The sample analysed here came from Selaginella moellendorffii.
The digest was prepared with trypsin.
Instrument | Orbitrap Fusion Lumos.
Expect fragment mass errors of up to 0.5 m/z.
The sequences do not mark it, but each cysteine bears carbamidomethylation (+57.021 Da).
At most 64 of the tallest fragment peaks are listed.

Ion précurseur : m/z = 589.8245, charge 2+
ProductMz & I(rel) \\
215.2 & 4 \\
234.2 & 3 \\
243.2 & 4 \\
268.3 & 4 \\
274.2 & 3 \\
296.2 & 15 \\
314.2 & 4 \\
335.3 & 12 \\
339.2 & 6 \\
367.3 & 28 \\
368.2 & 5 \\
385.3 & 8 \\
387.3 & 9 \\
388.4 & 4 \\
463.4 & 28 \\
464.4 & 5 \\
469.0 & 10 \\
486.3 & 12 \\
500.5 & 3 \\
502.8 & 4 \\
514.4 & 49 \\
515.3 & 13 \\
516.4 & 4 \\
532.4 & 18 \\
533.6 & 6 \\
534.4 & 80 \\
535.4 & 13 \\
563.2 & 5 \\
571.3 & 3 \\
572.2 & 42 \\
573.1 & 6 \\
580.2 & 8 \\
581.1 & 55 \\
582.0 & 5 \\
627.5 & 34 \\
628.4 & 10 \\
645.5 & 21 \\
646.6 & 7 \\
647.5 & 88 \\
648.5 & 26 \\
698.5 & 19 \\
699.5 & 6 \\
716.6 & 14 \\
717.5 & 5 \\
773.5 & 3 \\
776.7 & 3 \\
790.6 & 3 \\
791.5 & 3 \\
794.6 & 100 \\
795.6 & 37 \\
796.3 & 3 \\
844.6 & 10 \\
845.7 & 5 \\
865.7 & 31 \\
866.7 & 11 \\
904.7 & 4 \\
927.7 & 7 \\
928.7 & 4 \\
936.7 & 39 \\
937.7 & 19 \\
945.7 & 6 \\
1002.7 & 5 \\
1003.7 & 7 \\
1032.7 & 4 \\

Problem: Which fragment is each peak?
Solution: {"794.6": "y7", "647.5": "y6", "534.4": "y5", "581.1": "precursor-H2O^2", "514.4": "b5-H2O", "936.7": "y9", "795.6": "y7 iso1", "627.5": "b6-H2O", "865.7": "y8", "463.4": "y4", "367.3": "b4-H2O", "648.5": "y6 iso1", "645.5": "b6", "698.5": "b7-H2O", "937.7": "y9 iso1", "532.4": "b5", "296.2": "b3-H2O", "716.6": "b7", "515.3": "b5-H2O iso1", "535.4": "y5 iso1", "335.3": "y3", "866.7": "y8 iso1", "469.0": "y9^2", "844.6": "b8", "628.4": "b6-H2O iso1", "385.3": "b4", "646.6": "b6 iso1", "927.7": "b9-H2O", "945.7": "b9", "699.5": "b7-H2O iso1", "368.2": "b4-H2O iso1", "464.4": "y4 iso1", "845.7": "b8 iso1", "717.5": "b7 iso1", "314.2": "b3", "215.2": "a2", "243.2": "b2", "234.2": "y2"}

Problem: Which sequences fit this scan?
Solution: ELAAFLAQTSK 99%

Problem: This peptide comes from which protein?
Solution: Chitin-binding type-1 domain-containing protein (SELMODRAFT_443112, D8RYP3), residues 125 to 135; number of other genes with the same peptide: 2.

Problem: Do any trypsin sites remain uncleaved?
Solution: No, none.